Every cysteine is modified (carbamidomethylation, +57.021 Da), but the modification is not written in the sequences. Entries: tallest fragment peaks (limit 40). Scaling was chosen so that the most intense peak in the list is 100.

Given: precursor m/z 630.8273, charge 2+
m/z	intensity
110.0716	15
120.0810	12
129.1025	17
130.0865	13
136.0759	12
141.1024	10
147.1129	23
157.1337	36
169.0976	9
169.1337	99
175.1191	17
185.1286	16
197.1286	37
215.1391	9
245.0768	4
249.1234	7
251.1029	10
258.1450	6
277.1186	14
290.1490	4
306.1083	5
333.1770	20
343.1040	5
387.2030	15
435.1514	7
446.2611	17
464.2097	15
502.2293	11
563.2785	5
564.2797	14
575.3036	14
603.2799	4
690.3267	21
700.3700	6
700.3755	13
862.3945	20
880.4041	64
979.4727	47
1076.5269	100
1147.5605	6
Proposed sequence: LAPVW[Trp->Kynurenin]DELGEK [probable, 90%]
Modified residues: oxidation to kynurenine on W5; Molecular formula: C57H89N13O19; Calculated mass: 1259.6398 Da; Precursor mass error: +0.2 ppm; Share of listed intensity explained: 80%; Bonds covered: 9 of 10; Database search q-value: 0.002; Precursor neutral mass: 1259.640 Da; Order not fixed by the main ion series: G9-E10
Matched peaks:
129.1025: y1-H2O
130.0865: y1-NH3
141.1024: int(AP-CO)
147.1129: y1
157.1337: a2
169.0976: int(AP)
169.1337: int(PV-CO)
185.1286: b2
197.1286: int(PV)
245.0768: int(DE)
258.1450: y2-H2O
290.1490: int(VW[Trp->Kynurenin])
306.1083: int(W[Trp->Kynurenin]D)
333.1770: y3
387.2030: int(PVW[Trp->Kynurenin])
435.1514: int(W[Trp->Kynurenin]DE)
446.2611: y4
502.2293: int(PVW[Trp->Kynurenin]D)
575.3036: y5
690.3267: y6
862.3945: y7-H2O
880.4041: y7
979.4727: y8
1076.5269: y9
1147.5605: y10

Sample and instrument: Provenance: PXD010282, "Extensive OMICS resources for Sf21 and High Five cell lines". Species listed for the study: Spodoptera frugiperda and Trichoplusia ni. Sample conditions: strain: Sf21; material: cells; extract: tryptic peptides, high pH reversed-phase prefractionated; method: MaxQuant Andromeda peak list, HCD FTMS. Peptides were produced with trypsin as the protease. Fragment peaks have been charge-reduced to 1+ wherever their charge could be determined.